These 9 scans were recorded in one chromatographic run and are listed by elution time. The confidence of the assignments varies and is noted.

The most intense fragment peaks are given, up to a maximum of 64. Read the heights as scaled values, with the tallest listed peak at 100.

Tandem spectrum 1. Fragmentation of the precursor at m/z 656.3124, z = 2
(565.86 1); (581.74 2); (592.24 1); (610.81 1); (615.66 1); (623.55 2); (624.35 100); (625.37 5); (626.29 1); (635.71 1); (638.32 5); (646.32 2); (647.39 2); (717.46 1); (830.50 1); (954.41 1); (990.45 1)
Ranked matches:
1. [TMT6plex]-QC[Carbamidomethyl]QALC[Carbamidomethyl]M[Oxidation]R (probable, 90%)
PTMs: a TMT 6/10/11-plex tag on the N-terminus, carbamidomethylation on C2, carbamidomethylation on C6 and oxidation on M7 | Precursor neutral mass: 1310.610 Da
Peak identities:
(565.86 1) [?]; (581.74 2) [?]; (592.24 1) [?]; (610.81 1) [?]; (615.66 1) [?]; (623.55 2) [?]; (624.35 100) [?]; (625.37 5) [?]; (626.29 1) [?]; (635.71 1) [?]; (638.32 5) [?]; (646.32 2) [?]; (647.39 2) [precursor-H2O++]; (717.46 1) [?]; (830.50 1) [b5]; (954.41 1) [?]; (990.45 1) [?]

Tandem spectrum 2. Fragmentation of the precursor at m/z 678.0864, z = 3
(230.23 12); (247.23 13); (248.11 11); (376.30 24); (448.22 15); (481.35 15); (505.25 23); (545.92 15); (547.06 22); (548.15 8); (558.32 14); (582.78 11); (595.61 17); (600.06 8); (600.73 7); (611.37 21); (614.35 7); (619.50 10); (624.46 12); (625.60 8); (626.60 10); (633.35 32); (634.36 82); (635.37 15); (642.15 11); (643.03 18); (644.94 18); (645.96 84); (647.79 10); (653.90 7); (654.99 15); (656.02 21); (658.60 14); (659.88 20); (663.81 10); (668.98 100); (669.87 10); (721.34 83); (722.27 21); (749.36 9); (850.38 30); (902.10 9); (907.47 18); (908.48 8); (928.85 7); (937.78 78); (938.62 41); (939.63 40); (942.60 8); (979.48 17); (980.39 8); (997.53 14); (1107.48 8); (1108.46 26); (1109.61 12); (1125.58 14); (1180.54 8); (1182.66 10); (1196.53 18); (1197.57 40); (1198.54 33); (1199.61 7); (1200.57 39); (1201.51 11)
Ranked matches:
1. [TMT6plex]-EK[TMT6plex]PEEEVK[TMT6plex]K[TMT6plex] (probable, 90%)
PTMs: a TMT 6/10/11-plex tag on the N-terminus, a TMT 6/10/11-plex tag on K2, a TMT 6/10/11-plex tag on K8 and a TMT 6/10/11-plex tag on K9 | Precursor neutral mass: 2031.237 Da
Peak identities:
(230.23 12) [?]; (247.23 13) [?]; (248.11 11) [?]; (376.30 24) [y1]; (448.22 15) [?]; (481.35 15) [y4++]; (505.25 23) [?]; (545.92 15) [y5++]; (547.06 22) [?]; (548.15 8) [?]; (558.32 14) [?]; (582.78 11) [?]; (595.61 17) [?]; (600.06 8) [?]; (600.73 7) [b6++]; (611.37 21) [?]; (614.35 7) [?]; (619.50 10) [?]; (624.46 12) [?]; (625.60 8) [?]; (626.60 10) [?]; (633.35 32) [?]; (634.36 82) [?]; (635.37 15) [?]; (642.15 11) [?]; (643.03 18) [?]; (644.94 18) [?]; (645.96 84) [?]; (647.79 10) [?]; (653.90 7) [?]; (654.99 15) [?]; (656.02 21) [?]; (658.60 14) [?]; (659.88 20) [?]; (663.81 10) [?]; (668.98 100) [?]; (669.87 10) [?]; (721.34 83) [?]; (722.27 21) [?]; (749.36 9) [?]; (850.38 30) [?]; (902.10 9) [?]; (907.47 18) [?]; (908.48 8) [?]; (928.85 7) [?]; (937.78 78) [?]; (938.62 41) [?]; (939.63 40) [?]; (942.60 8) [b4]; (979.48 17) [?]; (980.39 8) [?]; (997.53 14) [?]; (1107.48 8) [?]; (1108.46 26) [?]; (1109.61 12) [?]; (1125.58 14) [?]; (1180.54 8) [?]; (1182.66 10) [b6-H2O]; (1196.53 18) [?]; (1197.57 40) [?]; (1198.54 33) [?]; (1199.61 7) [?]; (1200.57 39) [b6]; (1201.51 11) [b6 isotope]

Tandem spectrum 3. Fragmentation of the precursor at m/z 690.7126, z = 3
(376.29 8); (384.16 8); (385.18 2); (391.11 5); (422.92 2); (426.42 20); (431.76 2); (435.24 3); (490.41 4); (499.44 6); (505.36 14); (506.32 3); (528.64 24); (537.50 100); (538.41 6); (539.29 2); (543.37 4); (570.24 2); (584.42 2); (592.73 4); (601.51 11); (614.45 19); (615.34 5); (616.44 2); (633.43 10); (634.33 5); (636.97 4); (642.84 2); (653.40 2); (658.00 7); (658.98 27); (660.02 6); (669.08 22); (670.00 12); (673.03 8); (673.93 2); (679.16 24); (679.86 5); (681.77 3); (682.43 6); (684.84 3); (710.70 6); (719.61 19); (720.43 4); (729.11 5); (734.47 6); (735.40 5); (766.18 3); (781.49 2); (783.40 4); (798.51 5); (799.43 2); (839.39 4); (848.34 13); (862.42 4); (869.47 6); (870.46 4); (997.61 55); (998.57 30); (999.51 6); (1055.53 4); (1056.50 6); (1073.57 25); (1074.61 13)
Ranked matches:
1. [TMT6plex]-LAEAPSAQPNQTQEK[TMT6plex] (secure, 99%)
PTMs: a TMT 6/10/11-plex tag on the N-terminus and a TMT 6/10/11-plex tag on K15 | Precursor neutral mass: 2069.116 Da
Peak identities:
(376.29 8) [y1]; (384.16 8) [?]; (385.18 2) [?]; (391.11 5) [?]; (422.92 2) [?]; (426.42 20) [b7-H2O++]; (431.76 2) [?]; (435.24 3) [b7++]; (490.41 4) [?]; (499.44 6) [b8++]; (505.36 14) [y2]; (506.32 3) [y2 isotope]; (528.64 24) [?]; (537.50 100) [y7++]; (538.41 6) [?]; (539.29 2) [?]; (543.37 4) [b3]; (570.24 2) [?]; (584.42 2) [?]; (592.73 4) [?]; (601.51 11) [y8++]; (614.45 19) [b4]; (615.34 5) [?]; (616.44 2) [?]; (633.43 10) [y3]; (634.33 5) [y3 isotope]; (636.97 4) [y9++]; (642.84 2) [?]; (653.40 2) [?]; (658.00 7) [?]; (658.98 27) [?]; (660.02 6) [?]; (669.08 22) [b11++]; (670.00 12) [?]; (673.03 8) [?]; (673.93 2) [?]; (679.16 24) [?]; (679.86 5) [?]; (681.77 3) [?]; (682.43 6) [?]; (684.84 3) [?]; (710.70 6) [?]; (719.61 19) [b12++]; (720.43 4) [?]; (729.11 5) [y11++]; (734.47 6) [y4]; (735.40 5) [?]; (766.18 3) [?]; (781.49 2) [?]; (783.40 4) [?]; (798.51 5) [b6]; (799.43 2) [b6 isotope]; (839.39 4) [?]; (848.34 13) [b14++]; (862.42 4) [y5]; (869.47 6) [b7]; (870.46 4) [b7 isotope]; (997.61 55) [b8]; (998.57 30) [b8 isotope]; (999.51 6) [?]; (1055.53 4) [?]; (1056.50 6) [?]; (1073.57 25) [y7]; (1074.61 13) [y7 isotope]

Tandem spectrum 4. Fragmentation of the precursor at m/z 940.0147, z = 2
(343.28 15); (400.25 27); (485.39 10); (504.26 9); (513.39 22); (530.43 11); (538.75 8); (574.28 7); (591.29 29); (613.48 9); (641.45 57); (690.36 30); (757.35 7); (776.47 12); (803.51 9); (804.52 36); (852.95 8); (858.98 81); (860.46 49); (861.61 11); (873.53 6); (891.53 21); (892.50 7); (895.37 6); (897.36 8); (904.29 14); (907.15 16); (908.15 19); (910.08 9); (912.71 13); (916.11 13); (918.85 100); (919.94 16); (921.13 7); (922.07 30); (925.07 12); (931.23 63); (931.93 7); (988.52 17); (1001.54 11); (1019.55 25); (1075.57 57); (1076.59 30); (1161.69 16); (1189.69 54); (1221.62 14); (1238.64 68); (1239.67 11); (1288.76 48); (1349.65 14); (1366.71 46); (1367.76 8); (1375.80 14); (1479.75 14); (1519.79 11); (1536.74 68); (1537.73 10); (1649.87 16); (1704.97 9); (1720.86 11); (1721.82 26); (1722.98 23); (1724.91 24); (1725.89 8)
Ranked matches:
1. [TMT6plex]-LGLQYSQGLVSGSNAR (secure, 99%)
PTMs: a TMT 6/10/11-plex tag on the N-terminus | Precursor neutral mass: 1878.015 Da
Peak identities:
(343.28 15) [b1]; (400.25 27) [b2]; (485.39 10) [a3]; (504.26 9) [y5]; (513.39 22) [b3]; (530.43 11) [?]; (538.75 8) [y11++]; (574.28 7) [y6-NH3]; (591.29 29) [y6]; (613.48 9) [a4]; (641.45 57) [b4]; (690.36 30) [y7]; (757.35 7) [?]; (776.47 12) [a5]; (803.51 9) [y8]; (804.52 36) [b5]; (852.95 8) [?]; (858.98 81) [?]; (860.46 49) [y9]; (861.61 11) [y9 isotope]; (873.53 6) [b6-H2O]; (891.53 21) [b6]; (892.50 7) [b6 isotope]; (895.37 6) [?]; (897.36 8) [?]; (904.29 14) [?]; (907.15 16) [?]; (908.15 19) [?]; (910.08 9) [?]; (912.71 13) [?]; (916.11 13) [?]; (918.85 100) [?]; (919.94 16) [?]; (921.13 7) [?]; (922.07 30) [?]; (925.07 12) [?]; (931.23 63) [precursor-H2O++]; (931.93 7) [?]; (988.52 17) [y10]; (1001.54 11) [b7-H2O]; (1019.55 25) [b7]; (1075.57 57) [y11]; (1076.59 30) [?]; (1161.69 16) [a9]; (1189.69 54) [b9]; (1221.62 14) [y12-NH3]; (1238.64 68) [y12]; (1239.67 11) [y12 isotope]; (1288.76 48) [b10]; (1349.65 14) [y13-NH3]; (1366.71 46) [y13]; (1367.76 8) [y13 isotope]; (1375.80 14) [b11]; (1479.75 14) [y14]; (1519.79 11) [b13 or y15-NH3]; (1536.74 68) [y15]; (1537.73 10) [y15 isotope]; (1649.87 16) [?]; (1704.97 9) [b15]; (1720.86 11) [?]; (1721.82 26) [?]; (1722.98 23) [?]; (1724.91 24) [?]; (1725.89 8) [?]

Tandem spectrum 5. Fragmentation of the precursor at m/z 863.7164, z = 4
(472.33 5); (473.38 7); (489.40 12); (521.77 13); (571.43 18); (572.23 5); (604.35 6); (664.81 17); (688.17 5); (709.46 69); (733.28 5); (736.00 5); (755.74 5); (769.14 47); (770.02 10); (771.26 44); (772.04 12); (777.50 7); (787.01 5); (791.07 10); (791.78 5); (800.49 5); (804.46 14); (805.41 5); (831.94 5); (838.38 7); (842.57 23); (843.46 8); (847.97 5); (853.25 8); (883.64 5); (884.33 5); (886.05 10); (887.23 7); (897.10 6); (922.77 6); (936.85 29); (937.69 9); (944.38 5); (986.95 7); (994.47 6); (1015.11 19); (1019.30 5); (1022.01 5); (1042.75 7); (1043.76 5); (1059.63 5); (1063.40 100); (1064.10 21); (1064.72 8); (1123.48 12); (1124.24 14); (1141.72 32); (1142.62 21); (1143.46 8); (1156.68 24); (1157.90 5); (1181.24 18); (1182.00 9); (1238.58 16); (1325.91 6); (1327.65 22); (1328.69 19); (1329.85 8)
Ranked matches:
1. [TMT6plex]-TLGTPDEVVWPGVTSM[Oxidation]PDYK[TMT6plex]PSFPK[TMT6plex] (probable, 90%)
PTMs: a TMT 6/10/11-plex tag on the N-terminus, oxidation on M16, a TMT 6/10/11-plex tag on K20 and a TMT 6/10/11-plex tag on K25 | Precursor neutral mass: 3450.836 Da
Peak identities:
(472.33 5) [?]; (473.38 7) [?]; (489.40 12) [?]; (521.77 13) [?]; (571.43 18) [b9++]; (572.23 5) [?]; (604.35 6) [?]; (664.81 17) [?]; (688.17 5) [?]; (709.46 69) [y15+++]; (733.28 5) [?]; (736.00 5) [?]; (755.74 5) [?]; (769.14 47) [y9++]; (770.02 10) [?]; (771.26 44) [y16+++]; (772.04 12) [?]; (777.50 7) [?]; (787.01 5) [?]; (791.07 10) [b13++]; (791.78 5) [?]; (800.49 5) [?]; (804.46 14) [y5]; (805.41 5) [y5 isotope]; (831.94 5) [?]; (838.38 7) [?]; (842.57 23) [y10++]; (843.46 8) [?]; (847.97 5) [?]; (853.25 8) [?]; (883.64 5) [?]; (884.33 5) [?]; (886.05 10) [y11++]; (887.23 7) [?]; (897.10 6) [?]; (922.77 6) [?]; (936.85 29) [y12++]; (937.69 9) [?]; (944.38 5) [?]; (986.95 7) [?]; (994.47 6) [?]; (1015.11 19) [?]; (1019.30 5) [?]; (1022.01 5) [?]; (1042.75 7) [?]; (1043.76 5) [?]; (1059.63 5) [?]; (1063.40 100) [y15++]; (1064.10 21) [?]; (1064.72 8) [b18++]; (1123.48 12) [b9-H2O]; (1124.24 14) [?]; (1141.72 32) [b9]; (1142.62 21) [b9 isotope]; (1143.46 8) [?]; (1156.68 24) [?]; (1157.90 5) [?]; (1181.24 18) [?]; (1182.00 9) [?]; (1238.58 16) [?]; (1325.91 6) [?]; (1327.65 22) [b10]; (1328.69 19) [b10 isotope]; (1329.85 8) [?]

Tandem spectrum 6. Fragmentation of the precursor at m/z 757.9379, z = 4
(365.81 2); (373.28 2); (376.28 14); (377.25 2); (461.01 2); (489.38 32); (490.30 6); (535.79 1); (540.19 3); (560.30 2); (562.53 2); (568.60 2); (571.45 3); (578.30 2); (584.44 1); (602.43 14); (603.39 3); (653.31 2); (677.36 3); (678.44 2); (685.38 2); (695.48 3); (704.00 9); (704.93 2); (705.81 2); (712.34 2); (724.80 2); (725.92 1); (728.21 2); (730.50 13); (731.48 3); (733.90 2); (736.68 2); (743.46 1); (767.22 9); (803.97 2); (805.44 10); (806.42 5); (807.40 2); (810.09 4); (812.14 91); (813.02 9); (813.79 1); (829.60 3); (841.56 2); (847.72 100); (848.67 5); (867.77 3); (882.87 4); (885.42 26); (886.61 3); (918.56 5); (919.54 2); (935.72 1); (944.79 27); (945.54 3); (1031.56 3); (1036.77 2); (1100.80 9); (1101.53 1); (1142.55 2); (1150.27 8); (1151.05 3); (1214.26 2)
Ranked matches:
1. [TMT6plex]-DLWYLDTEK[TMT6plex]PPAPSQVQLIK[TMT6plex] (secure, 99%)
PTMs: a TMT 6/10/11-plex tag on the N-terminus, a TMT 6/10/11-plex tag on K9 and a TMT 6/10/11-plex tag on K20 | Precursor neutral mass: 3027.722 Da
Peak identities:
(365.81 2) [?]; (373.28 2) [?]; (376.28 14) [y1]; (377.25 2) [y1 isotope]; (461.01 2) [?]; (489.38 32) [y2]; (490.30 6) [y2 isotope]; (535.79 1) [?]; (540.19 3) [?]; (560.30 2) [?]; (562.53 2) [?]; (568.60 2) [?]; (571.45 3) [y8++]; (578.30 2) [?]; (584.44 1) [?]; (602.43 14) [y3]; (603.39 3) [y3 isotope]; (653.31 2) [?]; (677.36 3) [?]; (678.44 2) [?]; (685.38 2) [?]; (695.48 3) [?]; (704.00 9) [y11++ or y15+++]; (704.93 2) [?]; (705.81 2) [?]; (712.34 2) [?]; (724.80 2) [?]; (725.92 1) [?]; (728.21 2) [?]; (730.50 13) [y4]; (731.48 3) [y4 isotope]; (733.90 2) [?]; (736.68 2) [?]; (743.46 1) [?]; (767.22 9) [?]; (803.97 2) [?]; (805.44 10) [?]; (806.42 5) [?]; (807.40 2) [?]; (810.09 4) [?]; (812.14 91) [b9++]; (813.02 9) [?]; (813.79 1) [?]; (829.60 3) [y5]; (841.56 2) [?]; (847.72 100) [?]; (848.67 5) [?]; (867.77 3) [?]; (882.87 4) [y12++]; (885.42 26) [?]; (886.61 3) [?]; (918.56 5) [?]; (919.54 2) [?]; (935.72 1) [?]; (944.79 27) [b12++]; (945.54 3) [?]; (1031.56 3) [?]; (1036.77 2) [b14++]; (1100.80 9) [b15++]; (1101.53 1) [?]; (1142.55 2) [?]; (1150.27 8) [b16++]; (1151.05 3) [?]; (1214.26 2) [b17++]

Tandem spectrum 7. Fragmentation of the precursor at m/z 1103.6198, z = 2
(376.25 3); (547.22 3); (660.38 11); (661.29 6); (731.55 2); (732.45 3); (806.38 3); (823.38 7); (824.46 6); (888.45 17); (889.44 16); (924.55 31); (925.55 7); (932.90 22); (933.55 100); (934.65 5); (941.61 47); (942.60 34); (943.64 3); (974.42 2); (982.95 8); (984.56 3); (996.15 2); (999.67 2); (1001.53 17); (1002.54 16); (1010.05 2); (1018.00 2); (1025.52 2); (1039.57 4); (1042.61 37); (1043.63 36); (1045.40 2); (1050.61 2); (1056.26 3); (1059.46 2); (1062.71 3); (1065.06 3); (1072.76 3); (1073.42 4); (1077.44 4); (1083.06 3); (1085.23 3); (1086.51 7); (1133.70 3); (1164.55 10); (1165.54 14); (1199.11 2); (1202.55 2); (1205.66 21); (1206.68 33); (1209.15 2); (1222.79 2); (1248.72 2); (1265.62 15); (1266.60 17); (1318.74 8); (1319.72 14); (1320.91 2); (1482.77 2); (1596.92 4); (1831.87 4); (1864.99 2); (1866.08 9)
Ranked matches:
1. [Acetyl]-SLVPATNYIYTPLNQLK[TMT6plex] (secure, 99%)
PTMs: acetylation on the N-terminus and a TMT 6/10/11-plex tag on K17 | Precursor neutral mass: 2205.225 Da
Peak identities:
(376.25 3) [y1]; (547.22 3) [?]; (660.38 11) [y9++]; (661.29 6) [?]; (731.55 2) [y4]; (732.45 3) [y10-H2O++]; (806.38 3) [?]; (823.38 7) [?]; (824.46 6) [?]; (888.45 17) [b8]; (889.44 16) [?]; (924.55 31) [y6-NH3]; (925.55 7) [y6-NH3 isotope]; (932.90 22) [y14++]; (933.55 100) [?]; (934.65 5) [?]; (941.61 47) [y6]; (942.60 34) [y6 isotope]; (943.64 3) [?]; (974.42 2) [?]; (982.95 8) [y15++]; (984.56 3) [b9-NH3]; (996.15 2) [?]; (999.67 2) [?]; (1001.53 17) [b9]; (1002.54 16) [?]; (1010.05 2) [?]; (1018.00 2) [?]; (1025.52 2) [y7-NH3]; (1039.57 4) [?]; (1042.61 37) [y7]; (1043.63 36) [?]; (1045.40 2) [?]; (1050.61 2) [?]; (1056.26 3) [?]; (1059.46 2) [?]; (1062.71 3) [?]; (1065.06 3) [?]; (1072.76 3) [?]; (1073.42 4) [?]; (1077.44 4) [?]; (1083.06 3) [?]; (1085.23 3) [?]; (1086.51 7) [?]; (1133.70 3) [?]; (1164.55 10) [b10]; (1165.54 14) [?]; (1199.11 2) [?]; (1202.55 2) [?]; (1205.66 21) [y8]; (1206.68 33) [?]; (1209.15 2) [?]; (1222.79 2) [?]; (1248.72 2) [b11-NH3]; (1265.62 15) [b11]; (1266.60 17) [?]; (1318.74 8) [y9]; (1319.72 14) [?]; (1320.91 2) [?]; (1482.77 2) [?]; (1596.92 4) [?]; (1831.87 4) [?]; (1864.99 2) [y14]; (1866.08 9) [?]

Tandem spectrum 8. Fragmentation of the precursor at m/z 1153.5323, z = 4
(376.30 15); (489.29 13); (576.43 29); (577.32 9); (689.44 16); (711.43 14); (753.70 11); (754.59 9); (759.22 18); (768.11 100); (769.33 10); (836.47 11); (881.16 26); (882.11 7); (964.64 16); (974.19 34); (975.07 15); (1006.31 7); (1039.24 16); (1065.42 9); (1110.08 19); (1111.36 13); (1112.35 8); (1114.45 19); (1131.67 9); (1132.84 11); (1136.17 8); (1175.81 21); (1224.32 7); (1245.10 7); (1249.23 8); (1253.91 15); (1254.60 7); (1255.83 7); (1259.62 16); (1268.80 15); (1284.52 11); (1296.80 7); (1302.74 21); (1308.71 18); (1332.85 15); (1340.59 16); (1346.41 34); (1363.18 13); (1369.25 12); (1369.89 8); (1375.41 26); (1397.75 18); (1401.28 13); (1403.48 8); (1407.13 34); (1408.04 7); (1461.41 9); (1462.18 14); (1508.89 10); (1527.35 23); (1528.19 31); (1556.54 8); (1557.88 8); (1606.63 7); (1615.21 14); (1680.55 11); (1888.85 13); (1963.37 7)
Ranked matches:
1. [TMT6plex]-SGSGSIDDDRDSLPEWC[Carbamidomethyl]LEDAEEEMGTFDSSGAFLSLK[TMT6plex] (probable, 90%)
PTMs: a TMT 6/10/11-plex tag on the N-terminus, carbamidomethylation on C17 and a TMT 6/10/11-plex tag on K38 | Precursor neutral mass: 4610.100 Da
Peak identities:
(376.30 15) [y1]; (489.29 13) [y2]; (576.43 29) [y3]; (577.32 9) [y3 isotope]; (689.44 16) [y4]; (711.43 14) [b12++]; (753.70 11) [?]; (754.59 9) [?]; (759.22 18) [?]; (768.11 100) [b13++]; (769.33 10) [?]; (836.47 11) [y5]; (881.16 26) [b15++]; (882.11 7) [?]; (964.64 16) [y7]; (974.19 34) [b16++]; (975.07 15) [?]; (1006.31 7) [?]; (1039.24 16) [y17++]; (1065.42 9) [?]; (1110.08 19) [?]; (1111.36 13) [?]; (1112.35 8) [?]; (1114.45 19) [?]; (1131.67 9) [?]; (1132.84 11) [?]; (1136.17 8) [?]; (1175.81 21) [?]; (1224.32 7) [?]; (1245.10 7) [?]; (1249.23 8) [?]; (1253.91 15) [?]; (1254.60 7) [?]; (1255.83 7) [?]; (1259.62 16) [?]; (1268.80 15) [?]; (1284.52 11) [?]; (1296.80 7) [?]; (1302.74 21) [?]; (1308.71 18) [?]; (1332.85 15) [b22++]; (1340.59 16) [?]; (1346.41 34) [?]; (1363.18 13) [?]; (1369.25 12) [?]; (1369.89 8) [?]; (1375.41 26) [?]; (1397.75 18) [?]; (1401.28 13) [?]; (1403.48 8) [?]; (1407.13 34) [?]; (1408.04 7) [?]; (1461.41 9) [?]; (1462.18 14) [?]; (1508.89 10) [?]; (1527.35 23) [b25++]; (1528.19 31) [?]; (1556.54 8) [?]; (1557.88 8) [?]; (1606.63 7) [b27++]; (1615.21 14) [?]; (1680.55 11) [?]; (1888.85 13) [?]; (1963.37 7) [?]

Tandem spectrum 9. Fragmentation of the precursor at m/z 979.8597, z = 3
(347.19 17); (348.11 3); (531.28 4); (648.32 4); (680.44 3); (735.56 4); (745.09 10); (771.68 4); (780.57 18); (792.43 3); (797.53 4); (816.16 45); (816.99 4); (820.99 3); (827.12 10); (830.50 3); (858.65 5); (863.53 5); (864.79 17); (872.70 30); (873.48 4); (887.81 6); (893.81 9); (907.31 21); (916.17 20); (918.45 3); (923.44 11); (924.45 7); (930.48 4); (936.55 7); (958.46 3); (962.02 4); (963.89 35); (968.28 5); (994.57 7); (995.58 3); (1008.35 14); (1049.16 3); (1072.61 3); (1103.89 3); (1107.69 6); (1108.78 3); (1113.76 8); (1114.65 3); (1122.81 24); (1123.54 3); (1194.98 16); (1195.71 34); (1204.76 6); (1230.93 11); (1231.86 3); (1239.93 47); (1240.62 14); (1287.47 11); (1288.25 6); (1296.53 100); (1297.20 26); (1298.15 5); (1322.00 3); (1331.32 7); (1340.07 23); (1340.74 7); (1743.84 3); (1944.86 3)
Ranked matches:
1. [TMT6plex]-VVAQGTGSTTDLEAALSIAQTYALSQL (uncertain, 60%)
Precursor neutral mass: 2936.557 Da
Peak identities:
(347.19 17) [y3]; (348.11 3) [?]; (531.28 4) [y5]; (648.32 4) [?]; (680.44 3) [?]; (735.56 4) [?]; (745.09 10) [b13++]; (771.68 4) [?]; (780.57 18) [b14++]; (792.43 3) [?]; (797.53 4) [?]; (816.16 45) [b15++]; (816.99 4) [?]; (820.99 3) [?]; (827.12 10) [?]; (830.50 3) [?]; (858.65 5) [?]; (863.53 5) [b16-H2O++]; (864.79 17) [?]; (872.70 30) [b16++]; (873.48 4) [?]; (887.81 6) [?]; (893.81 9) [?]; (907.31 21) [b17-H2O++]; (916.17 20) [b17++]; (918.45 3) [?]; (923.44 11) [y8]; (924.45 7) [y8 isotope]; (930.48 4) [?]; (936.55 7) [?]; (958.46 3) [?]; (962.02 4) [?]; (963.89 35) [b18-H2O++]; (968.28 5) [?]; (994.57 7) [y9]; (995.58 3) [y9 isotope]; (1008.35 14) [b19++]; (1049.16 3) [?]; (1072.61 3) [?]; (1103.89 3) [?]; (1107.69 6) [y10]; (1108.78 3) [y10 isotope]; (1113.76 8) [?]; (1114.65 3) [?]; (1122.81 24) [b21++]; (1123.54 3) [?]; (1194.98 16) [b22-H2O++ or y11]; (1195.71 34) [?]; (1204.76 6) [?]; (1230.93 11) [b23-H2O++]; (1231.86 3) [?]; (1239.93 47) [b23++]; (1240.62 14) [?]; (1287.47 11) [b24-H2O++]; (1288.25 6) [?]; (1296.53 100) [b24++]; (1297.20 26) [?]; (1298.15 5) [?]; (1322.00 3) [?]; (1331.32 7) [?]; (1340.07 23) [b25++]; (1340.74 7) [?]; (1743.84 3) [b16]; (1944.86 3) [?]

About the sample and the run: The origin of the sample is Homo sapiens. Conditions of this sample: fraction: 18. Enzyme used for proteolysis: trypsin. Peptides were fragmented with CID and the spectra were recorded on Orbitrap Fusion Lumos. Fragments were measured at unit resolution, so match them within 0.5 m/z.